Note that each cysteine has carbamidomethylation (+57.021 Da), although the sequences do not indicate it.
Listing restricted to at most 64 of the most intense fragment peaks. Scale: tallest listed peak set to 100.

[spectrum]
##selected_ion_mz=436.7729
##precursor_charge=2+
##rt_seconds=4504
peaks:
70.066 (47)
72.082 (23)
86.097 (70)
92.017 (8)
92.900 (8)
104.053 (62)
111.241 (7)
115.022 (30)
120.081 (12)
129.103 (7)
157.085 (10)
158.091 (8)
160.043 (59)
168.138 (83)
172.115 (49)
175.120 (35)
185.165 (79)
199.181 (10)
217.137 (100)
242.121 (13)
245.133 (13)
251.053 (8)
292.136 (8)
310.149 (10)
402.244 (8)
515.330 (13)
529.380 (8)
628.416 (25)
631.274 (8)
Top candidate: MLLLLNR
Conf.: 98%
Cleavages seen: 4 of 6; Neutral mass: 871.531 Da; Order not fixed by the main ion series: M1-L2, L5-N6
Peak annotations:
175.120,y_1
402.244,y_3
515.330,y_4
628.416,y_5
245.133,b_2
158.091,y_1-17
217.137,a_2
86.097,Imm-L/I
104.053,Imm-M

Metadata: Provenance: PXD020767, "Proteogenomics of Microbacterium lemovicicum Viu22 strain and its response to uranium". Taxonomy: Microbacterium sp. LEw-1055. The sample: strain: Viu22. Enzyme: trypsin. The data come from Q Exactive HF.